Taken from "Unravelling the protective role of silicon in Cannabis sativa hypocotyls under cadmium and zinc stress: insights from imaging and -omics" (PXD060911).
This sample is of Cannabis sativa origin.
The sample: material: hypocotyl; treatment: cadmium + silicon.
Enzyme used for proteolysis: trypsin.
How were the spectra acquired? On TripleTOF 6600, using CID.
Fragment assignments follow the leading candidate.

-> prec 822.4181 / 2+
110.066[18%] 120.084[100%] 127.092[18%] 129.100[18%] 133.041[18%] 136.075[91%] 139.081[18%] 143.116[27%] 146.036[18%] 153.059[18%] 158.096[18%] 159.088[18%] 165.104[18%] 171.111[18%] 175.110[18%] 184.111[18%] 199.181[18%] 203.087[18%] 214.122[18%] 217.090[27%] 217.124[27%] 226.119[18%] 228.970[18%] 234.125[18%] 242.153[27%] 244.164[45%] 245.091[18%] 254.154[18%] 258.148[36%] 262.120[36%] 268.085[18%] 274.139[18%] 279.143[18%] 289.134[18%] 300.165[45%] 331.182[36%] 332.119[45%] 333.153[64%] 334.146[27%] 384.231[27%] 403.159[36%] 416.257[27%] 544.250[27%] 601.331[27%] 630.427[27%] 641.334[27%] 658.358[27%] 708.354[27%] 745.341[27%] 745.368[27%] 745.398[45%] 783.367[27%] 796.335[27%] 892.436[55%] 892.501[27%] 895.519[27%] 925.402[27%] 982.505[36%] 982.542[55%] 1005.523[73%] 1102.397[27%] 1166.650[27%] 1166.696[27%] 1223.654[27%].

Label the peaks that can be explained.
- 214.122: GGV internal
- 244.164: y2
- 334.146: b3
- 403.159: b4-H2O
- 601.331: y6
- 641.334: y7-NH3
- 658.358: y7
- 745.398: y8
- 892.436: y9
- 1005.523: y10
- 1223.654: y12

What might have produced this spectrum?
ADFSFALFSGGVSNPK (0.99)

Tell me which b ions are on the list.
b3.

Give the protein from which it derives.
Purple acid phosphatase (G4B88_017978, A0A7J6HK93), residues 155 to 170 (not unique: other genes encoding it, 3).

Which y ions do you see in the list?
y2, y6, y7, y8, y9, y10 and y12.

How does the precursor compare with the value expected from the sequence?
Compared with the calculated m/z (822.4068), the error amounts to +13.7 ppm.